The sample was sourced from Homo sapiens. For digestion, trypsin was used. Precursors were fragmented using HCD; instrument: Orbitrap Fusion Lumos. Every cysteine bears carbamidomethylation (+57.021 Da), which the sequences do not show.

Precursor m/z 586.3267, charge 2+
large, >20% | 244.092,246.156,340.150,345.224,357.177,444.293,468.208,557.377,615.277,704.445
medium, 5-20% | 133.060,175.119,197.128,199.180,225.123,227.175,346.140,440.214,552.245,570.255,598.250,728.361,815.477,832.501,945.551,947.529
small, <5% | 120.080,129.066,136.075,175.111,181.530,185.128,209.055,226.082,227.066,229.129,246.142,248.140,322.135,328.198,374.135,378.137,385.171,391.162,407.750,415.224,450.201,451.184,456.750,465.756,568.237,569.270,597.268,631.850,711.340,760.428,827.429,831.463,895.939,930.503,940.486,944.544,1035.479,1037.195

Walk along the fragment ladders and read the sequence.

Precursor m/z = 586.3267, charge = 2+, neutral mass = 1170.639 Da.

Reading from the C-terminal end, the y series starts at water plus a proton (19.018):
y1 175.119: +156.101 = R
y2 246.156: +71.037 = A
y3 345.224: +99.068 = V
y4 444.293: +99.069 = V
y5 557.377: +113.084 = L/I
y6 704.445: +147.068 = F
y7 832.501: +128.056 = Q
y8 947.529: +115.028 = D
From the end of the y ladder to the whole peptide (MH+): 224.12 = an unassigned stretch

b series | from N-terminus | start H+ (1.007):
b(n) 225.123: +224.116 = an unassigned stretch
b(n) 340.150: +115.027 = D
b(n) 468.208: +128.058 = Q
b(n) 615.277: +147.069 = F
b(n) 728.361: +113.084 = L/I
b(n) 827.429: +99.068 = V
Gap between the last b ion and the whole peptide (MH+, less water): 326.21 = an unassigned stretch

Combined: <gap 224.116>DQFLVVAR. These steps give only the mass of each gap. L is written for L/I.

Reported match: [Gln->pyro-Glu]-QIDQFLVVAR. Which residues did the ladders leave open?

224.116 = [Gln->pyro-Glu]-QI (calculated 224.116)
The peptide's calculated mass is 1170.640 Da.

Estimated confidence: 0.99
Assigned peaks: F immonium (120.080), y(1)+ (175.119), a(2)+ (197.128), b(2)+ (225.123), y(2)-NH3+ (229.129), int DQ (244.092), y(2)+ (246.156), y(3)-NH3+ (328.198), b(3)+ (340.150), y(3)+ (345.224), int IDQ (357.177), int DQF (391.162), a(4)+ (440.214), y(4)+ (444.293), b(4)-H2O+ (450.201), b(4)-NH3+ (451.184), y(8)-NH3++ (465.756), b(4)+ (468.208), y(5)+ (557.377), b(5)-H2O+ (597.268), b(5)-NH3+ (598.250), b(5)+ (615.277), y(6)+ (704.445), b(6)-NH3+ (711.340), b(6)+ (728.361), y(7)-NH3+ (815.477), b(7)+ (827.429), y(7)+ (832.501), y(8)-NH3+ (930.503), y(8)+ (947.529)